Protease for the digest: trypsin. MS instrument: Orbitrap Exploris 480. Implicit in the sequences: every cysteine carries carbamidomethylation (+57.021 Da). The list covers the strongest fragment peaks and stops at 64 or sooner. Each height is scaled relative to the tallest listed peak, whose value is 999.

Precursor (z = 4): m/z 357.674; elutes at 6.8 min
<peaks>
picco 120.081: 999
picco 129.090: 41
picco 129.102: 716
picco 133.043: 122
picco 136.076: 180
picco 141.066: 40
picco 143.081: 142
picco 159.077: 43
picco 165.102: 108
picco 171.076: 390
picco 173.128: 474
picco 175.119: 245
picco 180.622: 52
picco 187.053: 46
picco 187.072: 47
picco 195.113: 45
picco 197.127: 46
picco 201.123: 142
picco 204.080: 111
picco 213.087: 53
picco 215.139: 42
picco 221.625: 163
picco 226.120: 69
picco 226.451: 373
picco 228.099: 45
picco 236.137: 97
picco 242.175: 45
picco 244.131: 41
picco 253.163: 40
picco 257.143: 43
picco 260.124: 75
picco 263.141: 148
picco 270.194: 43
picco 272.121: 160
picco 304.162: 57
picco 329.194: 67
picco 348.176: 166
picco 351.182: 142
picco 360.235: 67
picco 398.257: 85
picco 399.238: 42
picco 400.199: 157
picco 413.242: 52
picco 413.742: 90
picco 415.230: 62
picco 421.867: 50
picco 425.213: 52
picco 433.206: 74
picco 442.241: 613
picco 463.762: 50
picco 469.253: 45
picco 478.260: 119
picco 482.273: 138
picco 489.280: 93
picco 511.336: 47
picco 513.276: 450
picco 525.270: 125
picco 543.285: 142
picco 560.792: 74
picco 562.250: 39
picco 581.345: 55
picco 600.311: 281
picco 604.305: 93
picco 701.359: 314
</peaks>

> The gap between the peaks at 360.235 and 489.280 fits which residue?
Peak-to-peak difference 129.045; matches glutamate (E), residue mass 129.043.

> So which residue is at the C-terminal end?
Arginine [R].

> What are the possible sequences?
FCAGYKPDEGKR
How sure: 99%

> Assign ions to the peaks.
175.119 y(1)
360.235 y(3)
180.622 y(3)++
489.280 y(4)
604.305 y(5)
701.359 y(6)
351.182 y(6)++
415.230 y(7)++
525.270 y(9)++
263.141 y(9)++++
560.792 y(10)++
236.137 y(4)-H2O++
120.081 immonium F
133.043 immonium C(cam)
136.076 immonium Y